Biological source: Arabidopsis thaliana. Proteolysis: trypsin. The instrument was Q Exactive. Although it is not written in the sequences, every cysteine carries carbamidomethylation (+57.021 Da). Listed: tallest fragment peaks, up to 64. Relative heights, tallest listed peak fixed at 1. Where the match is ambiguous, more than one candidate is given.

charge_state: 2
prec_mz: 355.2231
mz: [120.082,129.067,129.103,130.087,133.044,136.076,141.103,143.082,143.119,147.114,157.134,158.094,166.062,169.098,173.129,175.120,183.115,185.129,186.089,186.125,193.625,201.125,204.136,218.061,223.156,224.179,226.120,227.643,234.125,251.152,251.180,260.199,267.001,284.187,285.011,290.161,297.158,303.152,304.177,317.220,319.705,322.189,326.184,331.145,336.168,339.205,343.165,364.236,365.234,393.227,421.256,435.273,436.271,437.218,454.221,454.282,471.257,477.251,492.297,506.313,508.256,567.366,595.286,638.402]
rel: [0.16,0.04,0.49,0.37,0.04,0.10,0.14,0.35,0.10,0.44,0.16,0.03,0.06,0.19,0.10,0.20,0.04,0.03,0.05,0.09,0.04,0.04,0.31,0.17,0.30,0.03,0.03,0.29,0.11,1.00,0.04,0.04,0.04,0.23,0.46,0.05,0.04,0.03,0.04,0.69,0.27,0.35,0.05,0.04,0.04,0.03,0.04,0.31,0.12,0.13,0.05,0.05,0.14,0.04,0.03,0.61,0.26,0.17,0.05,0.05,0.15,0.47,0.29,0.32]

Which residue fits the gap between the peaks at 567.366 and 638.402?
The peaks are 71.036 apart, matching alanine (A) with residue mass 71.037.

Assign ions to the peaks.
{"567.366": "y5", "143.082": "b2", "638.402": "y6", "319.705": "y6 2+", "284.187": "y5 2+", "175.120": "y1", "339.205": "b4", "158.094": "y1-NH3"}

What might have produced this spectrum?
1) AAPVPVR (high)

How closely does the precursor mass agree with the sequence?
With a calculated m/z of 355.2214, the error comes to +4.8 ppm.

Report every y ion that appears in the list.
y1, y5 and y6.

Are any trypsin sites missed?
The peptide contains none.